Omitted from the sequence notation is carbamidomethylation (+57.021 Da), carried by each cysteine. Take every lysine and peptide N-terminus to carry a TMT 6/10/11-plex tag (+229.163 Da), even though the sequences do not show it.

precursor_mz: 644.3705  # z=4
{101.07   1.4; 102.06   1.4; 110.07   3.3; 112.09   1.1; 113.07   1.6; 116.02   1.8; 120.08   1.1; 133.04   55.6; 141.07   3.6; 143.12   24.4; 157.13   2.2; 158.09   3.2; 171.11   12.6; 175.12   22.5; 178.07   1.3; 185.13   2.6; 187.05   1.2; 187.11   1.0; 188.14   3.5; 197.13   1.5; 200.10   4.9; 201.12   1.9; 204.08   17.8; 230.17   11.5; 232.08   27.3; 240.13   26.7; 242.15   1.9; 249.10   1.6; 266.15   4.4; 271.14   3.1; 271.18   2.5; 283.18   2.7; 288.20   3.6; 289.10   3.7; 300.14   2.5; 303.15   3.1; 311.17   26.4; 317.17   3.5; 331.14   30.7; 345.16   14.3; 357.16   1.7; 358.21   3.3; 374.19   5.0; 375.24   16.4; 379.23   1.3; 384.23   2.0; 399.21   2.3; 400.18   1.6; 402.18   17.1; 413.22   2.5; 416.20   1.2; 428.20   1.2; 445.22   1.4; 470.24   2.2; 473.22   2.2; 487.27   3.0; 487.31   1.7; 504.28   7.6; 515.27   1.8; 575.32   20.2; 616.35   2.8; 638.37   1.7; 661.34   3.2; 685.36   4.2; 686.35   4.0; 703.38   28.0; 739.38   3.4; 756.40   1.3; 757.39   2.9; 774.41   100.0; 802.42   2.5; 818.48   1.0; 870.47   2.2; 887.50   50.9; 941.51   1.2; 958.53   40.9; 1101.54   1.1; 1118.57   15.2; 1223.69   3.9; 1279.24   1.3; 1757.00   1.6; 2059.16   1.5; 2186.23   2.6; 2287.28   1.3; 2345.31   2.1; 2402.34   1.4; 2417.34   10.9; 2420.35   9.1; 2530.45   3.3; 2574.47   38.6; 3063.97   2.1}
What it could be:
- SETGGLSGKPLRDLSTQTIR, probability 90%
Modified residues: only the fixed ones | Monoisotopic mass: 2573.4543 Da | Explained intensity: 12% | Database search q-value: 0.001 | Species: Homo sapiens | Residues whose order the peaks leave open: S1-G5, L6-K9, P10-D13, L14-Q17
Peaks accounted for:
p: 2574.47
y1: 175.12
whole tag: 230.17
y2: 288.20
b5: 661.34
y1-17: 158.09
b17: 2186.23
y2-17: 271.18
b9^2+: 638.37
b13: 1757.00
imm(Q): 101.07
imm(E): 102.06
b18: 2287.28
imm(R-17): 112.09
y7: 818.48

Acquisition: The sample derives from Homo sapiens. Conditions of this sample: strain: iPSC line with NKX2-1 GFP and SFTPC tdTomato reporters; material: iPSC-derived alveolar epithelial type 2 cells; genotype: doxycycline-inducible KRAS G12D in AAVS1; extract: whole proteome; tmt mix: doxycycline vs vehicle. Proteolysis: trypsin. The data come from Q Exactive HF-X. Charge deconvolution was applied to those fragments whose charge was readable.